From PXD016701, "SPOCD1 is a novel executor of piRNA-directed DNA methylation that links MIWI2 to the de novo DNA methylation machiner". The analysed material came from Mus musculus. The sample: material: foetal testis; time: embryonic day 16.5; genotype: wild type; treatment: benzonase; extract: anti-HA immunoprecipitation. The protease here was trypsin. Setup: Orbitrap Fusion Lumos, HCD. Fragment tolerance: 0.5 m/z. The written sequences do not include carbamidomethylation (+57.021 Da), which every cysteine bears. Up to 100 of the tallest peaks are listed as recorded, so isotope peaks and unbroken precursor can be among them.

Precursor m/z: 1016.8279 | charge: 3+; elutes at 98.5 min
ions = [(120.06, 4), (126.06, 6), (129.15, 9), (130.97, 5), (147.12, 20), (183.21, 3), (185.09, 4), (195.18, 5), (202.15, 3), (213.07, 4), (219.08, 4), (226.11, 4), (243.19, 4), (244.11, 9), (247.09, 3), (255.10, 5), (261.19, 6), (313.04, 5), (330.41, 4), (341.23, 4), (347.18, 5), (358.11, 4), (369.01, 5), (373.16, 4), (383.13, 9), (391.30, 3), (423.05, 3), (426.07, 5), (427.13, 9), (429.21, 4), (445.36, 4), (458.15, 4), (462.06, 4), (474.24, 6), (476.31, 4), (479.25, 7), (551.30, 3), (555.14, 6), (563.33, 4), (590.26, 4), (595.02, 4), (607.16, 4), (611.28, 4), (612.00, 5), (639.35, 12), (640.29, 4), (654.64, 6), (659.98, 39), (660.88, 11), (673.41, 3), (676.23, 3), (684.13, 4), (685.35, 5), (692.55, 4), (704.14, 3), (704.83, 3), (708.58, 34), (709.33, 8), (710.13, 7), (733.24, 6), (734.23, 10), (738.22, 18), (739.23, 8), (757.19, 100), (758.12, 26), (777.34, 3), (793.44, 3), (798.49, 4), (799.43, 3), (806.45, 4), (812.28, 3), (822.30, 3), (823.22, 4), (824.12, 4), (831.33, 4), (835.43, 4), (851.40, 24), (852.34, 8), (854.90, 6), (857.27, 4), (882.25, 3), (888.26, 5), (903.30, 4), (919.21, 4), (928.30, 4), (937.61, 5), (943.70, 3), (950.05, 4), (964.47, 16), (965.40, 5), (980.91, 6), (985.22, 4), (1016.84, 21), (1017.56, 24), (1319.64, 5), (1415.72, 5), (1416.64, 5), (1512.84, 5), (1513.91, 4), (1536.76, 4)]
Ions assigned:
mz,ion
120.06,imm F
129.15,y1-H2O
147.12,y1
243.19,y2-H2O
244.11,y2-NH3
261.19,y2
479.25,y4
590.26,y5-NH3
639.35,b5
640.29,b5 M+1
659.98,y12++
704.83,b12++
708.58,y13++
738.22,b6
739.23,b6 M+1
757.19,y14++
793.44,y7
851.40,b7
852.34,b7 M+1
964.47,b8
965.40,b8 M+1
1415.72,y13
1416.64,y13 M+1
1512.84,y14
1513.91,y14 M+1
1536.76,b13
Best candidate: HEDEQVLLDQNSQPPPPSPFSVQAFNK
Confidence: very high, 99%
Modified residues: none | Elemental formula: C135H202N36O45 | Theoretical neutral mass: 3047.4625 Da | Mass error: -0.2 ppm | Intensity explained: 48% | From protein: E3 ubiquitin-protein ligase MYCBP2 (Mycbp2, Q7TPH6) | Taxon: Mus musculus | Stretches of unproven order: H1-Q5, D9-S12, P16-F20, S21-Q23, A24-F25